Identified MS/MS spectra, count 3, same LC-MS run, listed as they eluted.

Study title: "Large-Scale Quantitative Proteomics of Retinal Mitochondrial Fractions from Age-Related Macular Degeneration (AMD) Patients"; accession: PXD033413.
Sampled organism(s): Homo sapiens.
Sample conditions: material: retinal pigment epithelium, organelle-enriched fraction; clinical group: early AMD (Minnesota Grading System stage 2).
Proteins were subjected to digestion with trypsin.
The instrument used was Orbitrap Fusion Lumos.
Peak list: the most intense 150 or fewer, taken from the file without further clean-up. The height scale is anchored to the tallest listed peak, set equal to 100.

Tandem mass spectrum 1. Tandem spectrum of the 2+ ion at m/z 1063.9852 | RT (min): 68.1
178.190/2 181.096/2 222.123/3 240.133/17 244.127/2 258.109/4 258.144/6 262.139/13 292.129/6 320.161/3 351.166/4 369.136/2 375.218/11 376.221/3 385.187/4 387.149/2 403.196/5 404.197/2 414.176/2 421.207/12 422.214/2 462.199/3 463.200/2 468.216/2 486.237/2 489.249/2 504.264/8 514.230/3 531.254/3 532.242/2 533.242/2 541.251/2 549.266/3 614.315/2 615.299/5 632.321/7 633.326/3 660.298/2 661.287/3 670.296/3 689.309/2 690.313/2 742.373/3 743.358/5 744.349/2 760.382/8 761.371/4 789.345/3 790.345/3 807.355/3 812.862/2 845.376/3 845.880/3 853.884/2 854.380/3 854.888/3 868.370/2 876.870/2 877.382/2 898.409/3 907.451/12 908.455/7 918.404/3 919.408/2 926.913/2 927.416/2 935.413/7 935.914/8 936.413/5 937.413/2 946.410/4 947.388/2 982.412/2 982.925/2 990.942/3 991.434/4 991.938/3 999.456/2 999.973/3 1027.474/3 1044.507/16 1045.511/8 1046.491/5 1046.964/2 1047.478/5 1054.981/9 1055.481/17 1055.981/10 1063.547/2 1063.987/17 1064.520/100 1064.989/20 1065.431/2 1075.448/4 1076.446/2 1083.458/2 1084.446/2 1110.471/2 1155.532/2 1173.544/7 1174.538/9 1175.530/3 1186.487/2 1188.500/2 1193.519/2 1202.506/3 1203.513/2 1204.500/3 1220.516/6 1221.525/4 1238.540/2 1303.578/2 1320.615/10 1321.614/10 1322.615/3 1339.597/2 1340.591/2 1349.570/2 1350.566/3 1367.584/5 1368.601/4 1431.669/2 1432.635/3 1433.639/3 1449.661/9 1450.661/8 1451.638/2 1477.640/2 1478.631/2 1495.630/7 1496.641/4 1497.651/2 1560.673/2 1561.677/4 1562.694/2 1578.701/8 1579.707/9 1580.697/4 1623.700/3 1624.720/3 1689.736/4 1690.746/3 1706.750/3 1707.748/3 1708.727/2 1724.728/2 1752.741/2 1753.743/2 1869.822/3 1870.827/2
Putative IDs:
* EKYQEEFEHFQQELDK 99%
Formula: C95H135N23O33
Theoretical neutral mass: 2125.9593 Da
Protein match: Protein ERGIC-53 (LMAN1, P49257)
Fragment ions: 240.133 = b2-H2O | 244.127 = y2-H2O | 258.109 = int. QE | 258.144 = b2 | 262.139 = y2 | 292.129 = int. YQ | 375.218 = y3 | 376.221 = y3 isotope | 387.149 = int. QEE | 403.196 = b3-H2O | 404.197 = b3-H2O isotope | 414.176 = int. FEH | 421.207 = b3 | 422.214 = b3 isotope | 504.264 = y4 | 531.254 = b4-H2O | 532.242 = b4-NH3 | 541.251 = int. HFQQ | 549.266 = b4 | 614.315 = y5-H2O | 615.299 = y5-NH3 | 632.321 = y5 | 633.326 = y5 isotope | 660.298 = b5-H2O | 742.373 = y6-H2O | 743.358 = y6-NH3 | 760.382 = y6 | 789.345 = b6-H2O | 790.345 = b6-H2O isotope | 807.355 = b6 | 845.376 = y13-NH3++ | 845.880 = y13-NH3++ isotope | 853.884 = y13++ | 854.380 = y13++ isotope | 854.888 = y13++ 2nd isotope | 868.370 = b13-NH3++ | 876.870 = b13++ | 907.451 = y7 | 908.455 = y7 isotope | 935.413 = y14++ | 935.914 = y14++ isotope | 936.413 = y14++ 2nd isotope | 982.412 = b15-NH3++ | 999.456 = y15++ | 1027.474 = y8-NH3 | 1044.507 = y8 | 1045.511 = y8 isotope | 1054.981 = p-H2O++ | 1055.481 = p-H2O++ isotope | 1055.981 = p-H2O++ 2nd isotope | 1063.987 = p++ | 1083.458 = b8 | 1155.532 = y9-H2O | 1173.544 = y9 | 1174.538 = y9 isotope | 1202.506 = b9-H2O | 1203.513 = b9-H2O isotope | 1220.516 = b9 | 1221.525 = b9 isotope | 1320.615 = y10 | 1321.614 = y10 isotope | 1322.615 = y10 2nd isotope | 1339.597 = a10 | 1340.591 = a10 isotope | 1349.570 = b10-H2O | 1350.566 = b10-NH3 | 1367.584 = b10 | 1432.635 = y11-NH3 | 1433.639 = y11-NH3 isotope | 1449.661 = y11 | 1450.661 = y11 isotope | 1477.640 = b11-H2O | 1478.631 = b11-H2O isotope | 1495.630 = b11 | 1496.641 = b11 isotope | 1497.651 = b11 2nd isotope | 1561.677 = y12-NH3 | 1562.694 = y12-NH3 isotope | 1578.701 = y12 | 1579.707 = y12 isotope | 1580.697 = y12 2nd isotope | 1623.700 = b12 | 1689.736 = y13-NH3 | 1690.746 = y13-NH3 isotope | 1706.750 = y13 | 1707.748 = y13 isotope | 1752.741 = b13 | 1753.743 = b13 isotope | 1869.822 = y14 | 1870.827 = y14 isotope

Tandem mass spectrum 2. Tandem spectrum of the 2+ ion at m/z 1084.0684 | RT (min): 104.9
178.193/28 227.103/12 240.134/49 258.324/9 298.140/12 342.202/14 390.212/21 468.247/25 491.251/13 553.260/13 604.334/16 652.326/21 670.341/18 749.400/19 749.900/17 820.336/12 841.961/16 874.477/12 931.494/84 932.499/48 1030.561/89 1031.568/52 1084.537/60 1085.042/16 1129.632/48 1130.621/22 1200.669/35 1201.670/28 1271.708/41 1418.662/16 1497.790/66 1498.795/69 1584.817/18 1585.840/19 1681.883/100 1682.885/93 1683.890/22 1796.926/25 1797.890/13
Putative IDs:
* GSILDPSPEAAVVGGNVLTSQR 99%
Formula: C92H155N27O33
Theoretical neutral mass: 2166.1281 Da
Protein match: 5-oxoprolinase (OPLAH, O14841)
Fragment ions: 227.103 = int. PE | 240.134 = b3-H2O | 298.140 = int. PEA | 342.202 = int. ILD | 390.212 = y3 | 468.247 = b5-H2O | 491.251 = y4 | 553.260 = int. PSPEAA | 604.334 = y5 | 652.326 = b7-H2O | 670.341 = b7 | 749.400 = y15++ | 749.900 = y15++ isotope | 874.477 = y8 | 931.494 = y9 | 932.499 = y9 isotope | 1030.561 = y10 | 1031.568 = y10 isotope | 1129.632 = y11 | 1200.669 = y12 | 1201.670 = y12 isotope | 1271.708 = y13 | 1497.790 = y15 | 1498.795 = y15 isotope | 1584.817 = y16 | 1681.883 = y17 | 1682.885 = y17 isotope | 1683.890 = y17 2nd isotope | 1796.926 = y18

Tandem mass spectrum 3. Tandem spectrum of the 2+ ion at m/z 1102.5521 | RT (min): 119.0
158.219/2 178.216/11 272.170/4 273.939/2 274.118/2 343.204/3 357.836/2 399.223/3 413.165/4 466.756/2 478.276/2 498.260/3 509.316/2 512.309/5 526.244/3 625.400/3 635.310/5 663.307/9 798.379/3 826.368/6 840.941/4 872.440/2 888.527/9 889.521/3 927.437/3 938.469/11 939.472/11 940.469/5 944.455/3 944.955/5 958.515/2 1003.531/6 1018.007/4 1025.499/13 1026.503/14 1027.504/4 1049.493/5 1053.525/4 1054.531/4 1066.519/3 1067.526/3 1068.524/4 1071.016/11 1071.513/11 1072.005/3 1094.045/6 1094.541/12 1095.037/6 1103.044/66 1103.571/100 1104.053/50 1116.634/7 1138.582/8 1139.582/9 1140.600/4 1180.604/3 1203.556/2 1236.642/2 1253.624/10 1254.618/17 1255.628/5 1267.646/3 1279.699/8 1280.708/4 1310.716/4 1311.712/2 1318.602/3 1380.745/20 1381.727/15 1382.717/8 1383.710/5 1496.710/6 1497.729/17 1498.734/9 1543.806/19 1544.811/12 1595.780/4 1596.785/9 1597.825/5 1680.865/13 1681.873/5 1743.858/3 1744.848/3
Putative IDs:
* LGFGSFVDKDISPFSYTAPR 90%
Formula: C103H150N24O30
Theoretical neutral mass: 2203.0950 Da
Protein match: Integrin beta-5 (ITGB5, P18084)
Fragment ions: 272.170 = y2 | 343.204 = y3 | 938.469 = y8 | 939.472 = y8 isotope | 940.469 = y8 2nd isotope | 1025.499 = y9 | 1026.503 = y9 isotope | 1027.504 = y9 2nd isotope | 1049.493 = b10-NH3 | 1066.519 = b10 | 1067.526 = b10 isotope | 1068.524 = b10 2nd isotope | 1094.045 = p-NH3++ | 1094.541 = p-NH3++ isotope | 1095.037 = p-NH3++ 2nd isotope | 1138.582 = y10 | 1139.582 = y10 isotope | 1253.624 = y11 | 1381.727 = y12 | 1496.710 = y13 | 1595.780 = y14 | 1743.858 = b16-NH3 | 1744.848 = b16-NH3 isotope